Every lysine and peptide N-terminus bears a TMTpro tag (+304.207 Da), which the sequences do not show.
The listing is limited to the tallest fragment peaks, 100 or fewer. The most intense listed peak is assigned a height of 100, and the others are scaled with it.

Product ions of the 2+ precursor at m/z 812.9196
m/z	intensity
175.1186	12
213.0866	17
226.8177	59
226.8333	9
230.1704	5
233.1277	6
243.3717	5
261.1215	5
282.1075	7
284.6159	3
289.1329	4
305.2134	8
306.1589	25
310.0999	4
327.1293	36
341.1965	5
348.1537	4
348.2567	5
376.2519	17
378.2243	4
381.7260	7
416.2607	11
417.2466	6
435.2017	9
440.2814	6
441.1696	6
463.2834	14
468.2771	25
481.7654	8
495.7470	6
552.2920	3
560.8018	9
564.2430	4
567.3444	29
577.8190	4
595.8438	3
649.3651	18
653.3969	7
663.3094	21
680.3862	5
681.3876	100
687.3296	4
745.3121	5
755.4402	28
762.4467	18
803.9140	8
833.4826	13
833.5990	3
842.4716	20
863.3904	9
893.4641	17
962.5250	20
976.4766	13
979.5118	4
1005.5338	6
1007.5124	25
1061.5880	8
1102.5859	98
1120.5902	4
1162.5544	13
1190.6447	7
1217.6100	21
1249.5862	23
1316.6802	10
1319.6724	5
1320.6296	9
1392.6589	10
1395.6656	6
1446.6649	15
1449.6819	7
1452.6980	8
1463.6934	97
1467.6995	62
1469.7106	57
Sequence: ASWLAEVEEMR, near certain
Chemical formula: C65[13C]7H114N16[15N]2O22S
Theoretical neutral mass: 1623.8251 Da
Matched intensity: 23%
Backbone bonds with an ion: 10 of 10
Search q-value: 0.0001
Measured neutral mass: 1623.825 Da
Annotation:
* 175.1186 = y1
* 306.1589 = y2
* 435.2017 = y3
* 564.2430 = y4
* 663.3094 = y5
* 863.3904 = y7
* 976.4766 = y8
* 1162.5544 = y9
* 1249.5862 = y10
* 376.2519 = b1
* 463.2834 = b2
* 649.3651 = b3
* 762.4467 = b4
* 833.4826 = b5
* 962.5250 = b6
* 1061.5880 = b7
* 1190.6447 = b8
* 1319.6724 = b9
* 289.1329 = y2-NH3
* 348.2567 = a1
* 803.9140 = parent-H2O 2+
* 305.2134 = cleaved tag

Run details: Peptides were generated by digestion with trypsin. The peptides were measured on Orbitrap Fusion Lumos.